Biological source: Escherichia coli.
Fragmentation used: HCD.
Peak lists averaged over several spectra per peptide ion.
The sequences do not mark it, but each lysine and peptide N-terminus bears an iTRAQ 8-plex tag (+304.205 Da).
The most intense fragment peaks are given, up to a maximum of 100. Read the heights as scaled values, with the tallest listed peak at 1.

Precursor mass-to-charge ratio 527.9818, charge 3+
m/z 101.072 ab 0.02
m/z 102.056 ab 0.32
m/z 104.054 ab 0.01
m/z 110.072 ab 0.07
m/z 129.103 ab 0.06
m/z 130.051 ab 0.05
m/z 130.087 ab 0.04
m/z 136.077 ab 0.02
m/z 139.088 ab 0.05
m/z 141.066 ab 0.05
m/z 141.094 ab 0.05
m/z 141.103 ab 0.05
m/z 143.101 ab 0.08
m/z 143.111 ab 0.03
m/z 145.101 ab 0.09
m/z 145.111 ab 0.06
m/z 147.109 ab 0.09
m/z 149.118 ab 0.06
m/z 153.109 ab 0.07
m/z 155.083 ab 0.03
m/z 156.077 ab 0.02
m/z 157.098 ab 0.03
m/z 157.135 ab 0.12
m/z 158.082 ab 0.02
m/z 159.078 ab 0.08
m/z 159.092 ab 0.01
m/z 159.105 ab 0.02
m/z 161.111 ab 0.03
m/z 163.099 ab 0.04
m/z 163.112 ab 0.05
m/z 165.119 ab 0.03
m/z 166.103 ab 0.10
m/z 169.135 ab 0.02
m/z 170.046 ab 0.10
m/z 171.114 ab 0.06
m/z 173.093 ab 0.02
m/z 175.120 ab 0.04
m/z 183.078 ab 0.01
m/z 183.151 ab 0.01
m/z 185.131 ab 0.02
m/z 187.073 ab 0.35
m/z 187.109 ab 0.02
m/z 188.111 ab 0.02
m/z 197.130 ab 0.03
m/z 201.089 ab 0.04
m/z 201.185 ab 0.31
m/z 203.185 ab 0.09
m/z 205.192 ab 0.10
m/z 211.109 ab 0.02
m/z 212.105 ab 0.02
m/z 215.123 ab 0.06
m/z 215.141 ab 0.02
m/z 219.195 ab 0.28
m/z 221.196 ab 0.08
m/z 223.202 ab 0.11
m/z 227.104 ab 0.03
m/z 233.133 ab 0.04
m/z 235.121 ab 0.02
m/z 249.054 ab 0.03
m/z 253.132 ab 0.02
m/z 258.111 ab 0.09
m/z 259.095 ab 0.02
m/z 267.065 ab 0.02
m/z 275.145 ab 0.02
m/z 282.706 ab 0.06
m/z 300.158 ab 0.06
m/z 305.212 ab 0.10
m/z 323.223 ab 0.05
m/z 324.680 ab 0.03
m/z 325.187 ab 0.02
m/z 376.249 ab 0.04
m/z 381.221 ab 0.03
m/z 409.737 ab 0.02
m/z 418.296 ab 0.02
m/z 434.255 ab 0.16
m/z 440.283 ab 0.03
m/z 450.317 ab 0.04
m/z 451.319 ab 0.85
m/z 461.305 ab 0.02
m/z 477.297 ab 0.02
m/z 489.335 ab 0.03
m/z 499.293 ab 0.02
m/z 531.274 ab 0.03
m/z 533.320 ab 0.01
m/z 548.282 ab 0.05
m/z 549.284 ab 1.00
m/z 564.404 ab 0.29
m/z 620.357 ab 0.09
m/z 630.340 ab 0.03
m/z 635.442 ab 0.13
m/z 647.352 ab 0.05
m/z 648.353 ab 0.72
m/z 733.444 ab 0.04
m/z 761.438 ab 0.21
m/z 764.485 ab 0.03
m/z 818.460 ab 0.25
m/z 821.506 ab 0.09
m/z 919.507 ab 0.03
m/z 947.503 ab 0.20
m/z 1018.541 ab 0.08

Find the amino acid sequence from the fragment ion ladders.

The neutral mass calculated from the precursor m/z 527.9818 and charge 3+ is 1580.924 Da.

Reading from the C-terminal end, the y series starts at water plus a proton (19.018):
y1 451.319: +432.301 = K(+304.21)
y2 564.404: +113.085 = L/I
y3 635.442: +71.038 = A
y4 764.485: +129.043 = E
y5 821.506: +57.021 = G
The whole peptide (MH+) lies 760.42 above the last y ion, matching a stretch that the mass alone does not identify

b series, reading in from the N-terminus, initial value a proton (1.007):
b1 434.255: +433.248 = E with the terminal +304.21
b2 549.284: +115.029 = D
b3 648.353: +99.069 = V
b4 761.438: +113.085 = L/I
b5 818.460: +57.022 = G
b6 947.503: +129.043 = E
b7 1018.541: +71.038 = A
MH+ - H2O - last b ion: 545.38 = possibly K(+304.21) + L/I (order not shown)

The sequence assigned to this spectrum is EDVLGEALK, and its computed mass is 1580.923 Da. The masses do not tell L from I, so that choice is not read from the ladders.

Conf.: near certain, 99%
Explained peaks: b2 549.284, y1 451.319, b3 648.353, internal-GE 187.073, imm(E) 102.056, y2 564.404, b5 818.460, b4 761.438, b6 947.503, b1 434.255, y3 635.442, internal-AL-CO 157.135, intact tag 305.212, internal-GEA 258.111, a3 620.357, y5 821.506, b7 1018.541, internal-GE-CO 159.078, internal-LGE 300.158, internal-LG 171.114, y2++ 282.706, internal-EA 201.089, a4 733.444, a6 919.507, b3-H2O 630.340, b2-H2O 531.274, y4 764.485, internal-AL 185.131, internal-EA-CO 173.093, internal-EA-H2O 183.078